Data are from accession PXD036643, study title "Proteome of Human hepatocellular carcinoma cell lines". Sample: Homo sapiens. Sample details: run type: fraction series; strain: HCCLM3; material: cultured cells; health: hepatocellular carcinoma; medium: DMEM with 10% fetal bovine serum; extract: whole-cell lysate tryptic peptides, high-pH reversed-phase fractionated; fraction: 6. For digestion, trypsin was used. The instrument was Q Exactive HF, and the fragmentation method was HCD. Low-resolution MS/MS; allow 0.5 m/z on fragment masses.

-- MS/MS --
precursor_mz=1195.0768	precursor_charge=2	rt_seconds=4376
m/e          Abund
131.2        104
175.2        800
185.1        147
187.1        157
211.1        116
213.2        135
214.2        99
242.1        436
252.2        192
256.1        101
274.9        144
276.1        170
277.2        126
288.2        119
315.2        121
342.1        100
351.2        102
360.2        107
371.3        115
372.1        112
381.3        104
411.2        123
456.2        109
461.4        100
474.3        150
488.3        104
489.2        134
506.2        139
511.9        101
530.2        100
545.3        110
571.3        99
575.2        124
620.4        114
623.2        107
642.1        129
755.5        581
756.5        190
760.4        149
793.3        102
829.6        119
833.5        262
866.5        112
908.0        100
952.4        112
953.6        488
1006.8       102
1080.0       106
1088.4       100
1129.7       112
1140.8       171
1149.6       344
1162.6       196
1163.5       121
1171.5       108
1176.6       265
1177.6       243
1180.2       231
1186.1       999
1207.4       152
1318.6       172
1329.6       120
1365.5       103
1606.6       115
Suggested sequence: LQLEYC[+57.0215]SLSAASC[+57.0215]EPLASVLR with a sodium ion in place of a proton (+21.982 Da); the site is not settled (tentative)
Observed mass: 2388.139 Da
Ions assigned:
175.2: y1
242.1: b2
288.2: y2
456.2: y4-H2O
474.3: y4
488.3: b4-H2O
489.2: b4-NH3
506.2: b4
545.3: y5
755.5: y7
756.5: y7 M+1
866.5: y8-H2O
1088.4: a9
1186.1: precursor-H2O²⁺